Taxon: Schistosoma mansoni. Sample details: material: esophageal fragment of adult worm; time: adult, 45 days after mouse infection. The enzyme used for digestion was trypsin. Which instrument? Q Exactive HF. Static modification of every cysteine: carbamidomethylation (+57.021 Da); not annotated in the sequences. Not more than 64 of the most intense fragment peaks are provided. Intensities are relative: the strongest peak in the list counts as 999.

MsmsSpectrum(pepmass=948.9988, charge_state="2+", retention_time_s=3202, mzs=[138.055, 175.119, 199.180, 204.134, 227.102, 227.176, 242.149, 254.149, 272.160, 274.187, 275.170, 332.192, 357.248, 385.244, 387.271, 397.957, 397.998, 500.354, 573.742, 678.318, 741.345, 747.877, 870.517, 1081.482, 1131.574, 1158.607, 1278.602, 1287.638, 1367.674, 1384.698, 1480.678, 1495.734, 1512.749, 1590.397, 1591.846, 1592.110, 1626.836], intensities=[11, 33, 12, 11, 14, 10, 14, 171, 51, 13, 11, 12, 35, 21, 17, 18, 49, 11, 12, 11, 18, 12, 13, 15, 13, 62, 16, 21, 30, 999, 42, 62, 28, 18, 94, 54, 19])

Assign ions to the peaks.
175.119 y1, 274.187 y2, 387.271 y3, 500.354 y4, 870.517 y7, 1158.607 y9, 1287.638 y10, 1384.698 y11, 1512.749 y12, 272.160 b3, 385.244 b4, 1367.674 y11-NH3, 1495.734 y12-NH3, 747.877 y12-H2O(2+), 254.149 b3-H2O, 357.248 a4, 199.180 int(LL-CO), 227.102 int(PE), 227.176 int(LL), 242.149 int(LQ)

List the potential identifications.
  ASLLQPECQNQQLLVR (99%)

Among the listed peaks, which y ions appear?
y1, y2, y3, y4, y7, y9, y10, y11 and y12.